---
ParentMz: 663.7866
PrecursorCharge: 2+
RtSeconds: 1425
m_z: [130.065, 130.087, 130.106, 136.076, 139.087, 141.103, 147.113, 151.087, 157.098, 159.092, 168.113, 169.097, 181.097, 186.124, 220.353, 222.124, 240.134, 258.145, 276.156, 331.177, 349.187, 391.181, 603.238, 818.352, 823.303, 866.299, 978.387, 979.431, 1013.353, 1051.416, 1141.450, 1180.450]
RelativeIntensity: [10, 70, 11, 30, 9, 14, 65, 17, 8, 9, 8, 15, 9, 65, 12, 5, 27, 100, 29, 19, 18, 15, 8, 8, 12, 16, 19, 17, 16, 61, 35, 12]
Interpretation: GKYC[+57.0215]YELDEK, carrying a sodium ion in place of a proton (+21.982 Da) at an undetermined site (confidence 0.90)
Source protein: Vitronectin (VTN, F6V881) | Residues: 181-190 | Protein's organism: Equus caballus | Neutral mass: 1325.559 Da
Peak labels:
- 130.087: y1-NH3
- 136.076: Imm-Y
- 147.113: y1
- 168.113: b2-H2O
- 169.097: b2-NH3
- 186.124: b2
- 258.145: y2-H2O
- 276.156: y2
- 331.177: b3-H2O
- 349.187: b3
- 391.181: y3
- 818.352: y6
- 823.303: b6
- 978.387: y7
- 1051.416: b8
- 1141.450: y8
- 1180.450: b9

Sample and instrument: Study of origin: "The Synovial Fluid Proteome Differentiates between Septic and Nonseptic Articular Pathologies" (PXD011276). The sample derives from Equus caballus. Sample conditions: material: synovial fluid; health: healthy; collection: post mortem, abattoir; extract: ProteoMiner low-abundance protein enrichment, on-bead tryptic digest. Protease: trypsin. Data acquired on Q Exactive.